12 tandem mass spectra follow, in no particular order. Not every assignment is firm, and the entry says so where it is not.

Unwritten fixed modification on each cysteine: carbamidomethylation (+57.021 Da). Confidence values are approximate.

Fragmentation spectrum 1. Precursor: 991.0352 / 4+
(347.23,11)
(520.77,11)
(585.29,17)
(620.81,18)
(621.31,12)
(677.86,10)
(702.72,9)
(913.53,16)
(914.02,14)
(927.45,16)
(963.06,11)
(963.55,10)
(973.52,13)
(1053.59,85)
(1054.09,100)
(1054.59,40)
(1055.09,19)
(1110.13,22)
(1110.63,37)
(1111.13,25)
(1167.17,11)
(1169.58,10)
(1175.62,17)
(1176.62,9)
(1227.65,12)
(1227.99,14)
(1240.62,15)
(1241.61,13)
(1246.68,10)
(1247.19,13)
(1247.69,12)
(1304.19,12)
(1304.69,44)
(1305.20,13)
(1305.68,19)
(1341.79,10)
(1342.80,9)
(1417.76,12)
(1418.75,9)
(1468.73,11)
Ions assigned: none made
Best match: no peptide assigned

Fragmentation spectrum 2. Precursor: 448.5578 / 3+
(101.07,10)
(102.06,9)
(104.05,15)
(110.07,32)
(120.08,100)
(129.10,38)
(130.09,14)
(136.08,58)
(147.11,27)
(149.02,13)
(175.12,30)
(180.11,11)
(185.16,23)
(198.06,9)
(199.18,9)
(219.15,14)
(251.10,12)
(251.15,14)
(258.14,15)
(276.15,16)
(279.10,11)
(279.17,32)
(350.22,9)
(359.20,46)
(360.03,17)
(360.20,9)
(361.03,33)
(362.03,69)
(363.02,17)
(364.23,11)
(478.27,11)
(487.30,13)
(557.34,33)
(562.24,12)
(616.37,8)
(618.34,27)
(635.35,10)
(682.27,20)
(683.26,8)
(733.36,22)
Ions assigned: {"y1": 147.11, "y2": 276.15, "b2": 258.14, "b3": 359.20, "b3^2": 180.11, "y1-18": 129.10}
Best match: TRTLQT(+79.97)LSSEK
Posterior probability: 35%
Other candidates: T(+79.97)RTLQTLSSEK (confidence 30%); TRTLQTLS(+79.97)SEK (confidence 30%)
The doubt is over which residue is modified.

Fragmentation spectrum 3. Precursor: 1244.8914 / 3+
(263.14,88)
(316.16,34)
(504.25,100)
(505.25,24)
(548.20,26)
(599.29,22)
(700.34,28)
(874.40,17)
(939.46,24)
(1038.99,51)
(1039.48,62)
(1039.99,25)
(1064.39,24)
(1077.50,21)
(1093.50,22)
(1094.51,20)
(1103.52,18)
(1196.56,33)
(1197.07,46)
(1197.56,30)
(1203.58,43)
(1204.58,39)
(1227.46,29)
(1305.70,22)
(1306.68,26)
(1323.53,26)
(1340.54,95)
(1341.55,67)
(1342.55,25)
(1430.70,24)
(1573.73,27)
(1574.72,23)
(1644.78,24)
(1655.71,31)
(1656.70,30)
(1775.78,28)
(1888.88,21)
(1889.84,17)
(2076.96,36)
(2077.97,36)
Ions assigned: none made
Best match: no peptide assigned

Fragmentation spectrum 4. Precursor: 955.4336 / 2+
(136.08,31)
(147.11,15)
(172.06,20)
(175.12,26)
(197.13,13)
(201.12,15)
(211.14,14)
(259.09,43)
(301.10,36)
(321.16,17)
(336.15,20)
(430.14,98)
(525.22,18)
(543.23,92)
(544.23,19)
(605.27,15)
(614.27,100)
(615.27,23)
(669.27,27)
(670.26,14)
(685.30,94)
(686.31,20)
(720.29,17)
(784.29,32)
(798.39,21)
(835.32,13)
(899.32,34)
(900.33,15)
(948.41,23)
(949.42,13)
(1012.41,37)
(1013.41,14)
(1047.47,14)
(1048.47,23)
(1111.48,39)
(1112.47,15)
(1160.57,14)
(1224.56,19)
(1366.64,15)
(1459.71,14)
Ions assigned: none made
Best match: unassigned

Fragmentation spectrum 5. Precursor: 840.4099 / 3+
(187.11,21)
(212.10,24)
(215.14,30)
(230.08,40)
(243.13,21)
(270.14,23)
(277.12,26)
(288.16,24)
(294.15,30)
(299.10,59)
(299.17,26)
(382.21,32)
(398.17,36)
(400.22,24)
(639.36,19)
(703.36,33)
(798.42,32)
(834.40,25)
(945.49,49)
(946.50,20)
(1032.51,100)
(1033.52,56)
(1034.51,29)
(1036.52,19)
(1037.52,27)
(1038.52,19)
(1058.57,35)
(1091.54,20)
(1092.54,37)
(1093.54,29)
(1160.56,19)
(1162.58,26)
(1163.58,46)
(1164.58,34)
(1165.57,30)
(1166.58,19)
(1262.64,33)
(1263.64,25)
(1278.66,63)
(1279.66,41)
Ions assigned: none made
Best match: unidentified

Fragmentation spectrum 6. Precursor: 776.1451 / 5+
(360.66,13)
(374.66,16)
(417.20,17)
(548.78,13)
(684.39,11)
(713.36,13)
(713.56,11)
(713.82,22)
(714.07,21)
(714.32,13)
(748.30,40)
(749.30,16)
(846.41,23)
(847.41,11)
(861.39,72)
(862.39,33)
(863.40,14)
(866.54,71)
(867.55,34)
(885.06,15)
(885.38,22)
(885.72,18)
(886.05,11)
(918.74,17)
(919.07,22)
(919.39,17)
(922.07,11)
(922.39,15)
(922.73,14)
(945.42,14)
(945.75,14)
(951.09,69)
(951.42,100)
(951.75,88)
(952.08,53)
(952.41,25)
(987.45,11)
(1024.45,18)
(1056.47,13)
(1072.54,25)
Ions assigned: none made
Best match: unassigned

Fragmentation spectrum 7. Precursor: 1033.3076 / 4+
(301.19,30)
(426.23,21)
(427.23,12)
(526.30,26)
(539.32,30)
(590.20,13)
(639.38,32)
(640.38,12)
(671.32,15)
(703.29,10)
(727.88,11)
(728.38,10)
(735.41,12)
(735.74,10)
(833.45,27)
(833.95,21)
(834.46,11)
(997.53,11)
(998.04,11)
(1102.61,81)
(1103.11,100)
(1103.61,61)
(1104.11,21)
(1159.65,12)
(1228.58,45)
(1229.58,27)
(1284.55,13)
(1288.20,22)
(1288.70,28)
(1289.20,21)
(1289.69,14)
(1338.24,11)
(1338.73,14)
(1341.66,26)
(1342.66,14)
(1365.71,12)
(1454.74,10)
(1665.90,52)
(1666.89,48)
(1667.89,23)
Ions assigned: none made
Best match: unassigned

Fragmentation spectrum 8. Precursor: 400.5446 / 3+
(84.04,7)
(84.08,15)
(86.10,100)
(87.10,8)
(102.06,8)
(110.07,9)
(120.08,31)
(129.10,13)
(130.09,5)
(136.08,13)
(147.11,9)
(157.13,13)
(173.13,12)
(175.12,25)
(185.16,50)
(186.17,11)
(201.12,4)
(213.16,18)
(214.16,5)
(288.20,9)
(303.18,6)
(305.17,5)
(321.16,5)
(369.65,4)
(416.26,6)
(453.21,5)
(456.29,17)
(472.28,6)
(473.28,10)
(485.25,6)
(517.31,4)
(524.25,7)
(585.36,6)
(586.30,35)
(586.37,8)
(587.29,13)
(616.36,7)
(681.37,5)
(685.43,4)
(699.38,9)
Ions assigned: {"y1": 175.12, "y2": 288.20, "y3^2": 201.12, "b3^2": 213.16, "b4": 524.25, "y1-18": 157.13, "b2-17": 321.16, "immonium L/I": 86.10, "immonium F": 120.08}
Best match: (+42.01)-KS(+79.97)SVQFIIR
Posterior probability: 50%
Other candidates: (+42.01)-KSS(+79.97)VQFIIR (confidence 20%); VGNESPVQELK (confidence 10%); anything else (confidence 20%)

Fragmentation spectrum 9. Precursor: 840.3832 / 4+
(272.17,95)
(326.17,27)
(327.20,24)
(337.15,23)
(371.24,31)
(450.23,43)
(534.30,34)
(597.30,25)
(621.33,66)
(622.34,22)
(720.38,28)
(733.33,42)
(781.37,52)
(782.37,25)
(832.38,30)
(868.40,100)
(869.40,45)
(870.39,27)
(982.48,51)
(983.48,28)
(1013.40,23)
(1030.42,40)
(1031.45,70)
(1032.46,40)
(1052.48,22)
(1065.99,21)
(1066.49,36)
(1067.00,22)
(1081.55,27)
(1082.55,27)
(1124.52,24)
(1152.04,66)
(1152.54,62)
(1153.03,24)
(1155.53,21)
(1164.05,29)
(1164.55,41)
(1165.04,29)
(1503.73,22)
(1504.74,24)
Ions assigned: none made
Best match: no reliable match

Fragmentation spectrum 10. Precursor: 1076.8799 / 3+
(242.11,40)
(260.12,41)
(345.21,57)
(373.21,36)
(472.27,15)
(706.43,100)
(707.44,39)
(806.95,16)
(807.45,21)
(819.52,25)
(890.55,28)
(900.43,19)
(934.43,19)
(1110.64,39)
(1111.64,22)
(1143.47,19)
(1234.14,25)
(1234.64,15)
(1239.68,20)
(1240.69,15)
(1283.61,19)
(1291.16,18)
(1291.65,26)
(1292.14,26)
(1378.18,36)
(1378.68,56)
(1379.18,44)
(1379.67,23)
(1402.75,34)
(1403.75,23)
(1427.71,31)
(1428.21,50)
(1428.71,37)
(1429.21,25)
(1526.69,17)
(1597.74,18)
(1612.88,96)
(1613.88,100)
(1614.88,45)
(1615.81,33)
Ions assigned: none made
Best match: unidentified

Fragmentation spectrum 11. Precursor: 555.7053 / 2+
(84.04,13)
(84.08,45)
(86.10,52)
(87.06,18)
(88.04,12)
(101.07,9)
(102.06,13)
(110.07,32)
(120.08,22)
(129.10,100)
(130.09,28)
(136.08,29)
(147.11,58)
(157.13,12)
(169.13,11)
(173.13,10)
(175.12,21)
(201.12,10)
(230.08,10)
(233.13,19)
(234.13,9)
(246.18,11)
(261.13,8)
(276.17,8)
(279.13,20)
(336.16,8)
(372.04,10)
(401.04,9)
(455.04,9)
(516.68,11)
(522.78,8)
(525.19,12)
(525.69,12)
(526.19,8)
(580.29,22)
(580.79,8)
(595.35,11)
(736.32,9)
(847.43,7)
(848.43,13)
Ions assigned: none made
Best match: not identified

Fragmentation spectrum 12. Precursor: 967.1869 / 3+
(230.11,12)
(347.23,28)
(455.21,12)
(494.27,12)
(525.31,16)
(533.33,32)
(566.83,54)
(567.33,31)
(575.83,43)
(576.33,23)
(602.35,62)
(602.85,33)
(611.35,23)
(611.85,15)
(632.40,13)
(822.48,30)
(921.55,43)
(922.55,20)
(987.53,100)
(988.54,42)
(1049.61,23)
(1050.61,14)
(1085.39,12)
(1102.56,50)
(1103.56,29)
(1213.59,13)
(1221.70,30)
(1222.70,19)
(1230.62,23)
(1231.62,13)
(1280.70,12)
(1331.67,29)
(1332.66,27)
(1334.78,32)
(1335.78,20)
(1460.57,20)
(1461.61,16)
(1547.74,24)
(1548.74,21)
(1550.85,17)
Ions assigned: none made
Best match: no confident match

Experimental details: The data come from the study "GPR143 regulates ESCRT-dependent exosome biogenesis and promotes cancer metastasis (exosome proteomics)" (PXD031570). Taxonomy: Homo sapiens. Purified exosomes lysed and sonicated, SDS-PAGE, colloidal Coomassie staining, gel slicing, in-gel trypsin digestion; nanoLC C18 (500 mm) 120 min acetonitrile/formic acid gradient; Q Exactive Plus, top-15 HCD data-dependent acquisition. Fragment m/z values are accurate only to about 0.5.